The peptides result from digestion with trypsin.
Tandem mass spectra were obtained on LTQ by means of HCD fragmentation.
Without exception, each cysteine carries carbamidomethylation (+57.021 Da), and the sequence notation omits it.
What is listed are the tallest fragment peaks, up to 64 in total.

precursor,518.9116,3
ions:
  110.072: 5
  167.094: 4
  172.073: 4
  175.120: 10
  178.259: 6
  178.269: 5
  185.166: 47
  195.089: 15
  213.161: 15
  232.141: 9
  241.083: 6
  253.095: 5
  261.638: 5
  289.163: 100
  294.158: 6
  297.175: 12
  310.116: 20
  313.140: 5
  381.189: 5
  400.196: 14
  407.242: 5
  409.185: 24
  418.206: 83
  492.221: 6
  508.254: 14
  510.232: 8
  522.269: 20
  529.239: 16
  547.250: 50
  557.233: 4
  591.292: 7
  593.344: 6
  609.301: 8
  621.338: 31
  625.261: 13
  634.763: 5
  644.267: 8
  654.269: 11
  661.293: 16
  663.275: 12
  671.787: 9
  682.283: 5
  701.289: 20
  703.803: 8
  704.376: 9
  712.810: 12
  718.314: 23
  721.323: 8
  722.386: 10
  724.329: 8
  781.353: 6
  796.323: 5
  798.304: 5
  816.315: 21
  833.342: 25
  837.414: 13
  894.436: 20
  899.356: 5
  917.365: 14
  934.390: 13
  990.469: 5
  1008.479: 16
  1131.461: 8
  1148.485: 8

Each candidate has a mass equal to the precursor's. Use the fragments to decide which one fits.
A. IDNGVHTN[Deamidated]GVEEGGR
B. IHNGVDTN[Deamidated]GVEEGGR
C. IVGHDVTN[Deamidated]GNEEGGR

Choice C, IVGHDVTN[Deamidated]GNEEGGR.

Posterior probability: 99%
Peak annotations: 110.072: H immonium | 167.094: int. GH-28 | 172.073: int. GN | 175.120: y1 | 185.166: a2 | 195.089: int. GH | 213.161: b2 | 232.141: y2 | 253.095: int. HD | 261.638: b5^2 | 289.163: y3 | 294.158: int. VGH | 310.116: int. GHD | 400.196: y4-18 | 407.242: b4 | 409.185: int. VGHD | 418.206: y4 | 522.269: b5 | 529.239: y5-18 | 547.250: y5 | 593.344: a6 | 621.338: b6 | 634.763: y12-17^2 | 644.267: y6-17 | 661.293: y6 | 663.275: y13-17^2 | 671.787: y13^2 | 701.289: y7-17 | 704.376: b7-18 | 712.810: y14-17^2 | 718.314: y7 | 721.323: y14^2 | 722.386: b7 | 816.315: y8-17 | 833.342: y8 | 837.414: b8 | 894.436: b9 | 917.365: y9-17 | 934.390: y9 | 990.469: b10-18 | 1008.479: b10 | 1131.461: y11-17 | 1148.485: y11